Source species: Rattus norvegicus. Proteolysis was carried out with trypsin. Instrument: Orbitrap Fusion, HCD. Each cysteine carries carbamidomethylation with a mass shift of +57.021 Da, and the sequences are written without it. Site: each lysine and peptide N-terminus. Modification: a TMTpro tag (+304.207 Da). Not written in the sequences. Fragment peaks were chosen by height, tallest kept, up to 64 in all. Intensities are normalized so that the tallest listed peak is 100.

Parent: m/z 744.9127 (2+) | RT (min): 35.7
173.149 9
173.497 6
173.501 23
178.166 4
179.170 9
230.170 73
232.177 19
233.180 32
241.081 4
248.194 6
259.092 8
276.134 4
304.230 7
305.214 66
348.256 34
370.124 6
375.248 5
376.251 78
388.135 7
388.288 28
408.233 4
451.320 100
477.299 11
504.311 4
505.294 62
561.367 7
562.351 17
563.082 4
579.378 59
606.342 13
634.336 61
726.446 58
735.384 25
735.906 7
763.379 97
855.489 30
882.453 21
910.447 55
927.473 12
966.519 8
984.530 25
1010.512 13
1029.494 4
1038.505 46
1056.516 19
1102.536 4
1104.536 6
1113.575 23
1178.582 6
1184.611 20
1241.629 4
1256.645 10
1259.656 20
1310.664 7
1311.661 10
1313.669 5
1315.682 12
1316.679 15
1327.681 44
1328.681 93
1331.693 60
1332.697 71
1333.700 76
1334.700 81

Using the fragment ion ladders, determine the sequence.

Neutral precursor mass: 1487.811 Da, from m/z 744.9127 at charge 2+.

Reading the y ions from the C-terminus, with water plus a proton (19.018) as the start:
y1 451.320: +432.302 = K(+304.21)
y2 579.378: +128.058 = Q
y3 726.446: +147.068 = F
y4 855.489: +129.043 = E
y5 984.530: +129.041 = E
y6 1113.575: +129.045 = E
From the end of the y ladder to the whole peptide (MH+): 375.24 = A with the terminal +304.21

b series, N-terminal end first, starting from the mass of a proton (1.007):
b1 376.251: +375.244 = A with the terminal +304.21
b2 505.294: +129.043 = E
b3 634.336: +129.042 = E
b4 763.379: +129.043 = E
b5 910.447: +147.068 = F
b6 1038.505: +128.058 = Q
The last b ion falls 432.30 short of MH+ minus water, which corresponds to K(+304.21)

Matched to AEEEFQK, 1487.812 Da calc.

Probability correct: 0.99
Explained peaks: 451.320 y1, 763.379 b4, 376.251 b1, 305.214 tag ion, 505.294 b2, 634.336 b3, 579.378 y2, 726.446 y3, 910.447 b5, 1038.505 b6, 348.256 a1, 855.489 y4, 984.530 y5, 735.384 a4, 1113.575 y6, 882.453 a5, 562.351 y2-NH3, 606.342 a3, 1010.512 a6, 477.299 a2, 259.092 int. EE, 966.519 y5-H2O, 388.135 int. EEE, 561.367 y2-H2O, 735.906 precursor-H2O++, 370.124 int. EEE-H2O, 241.081 int. EE-H2O, 276.134 int. FQ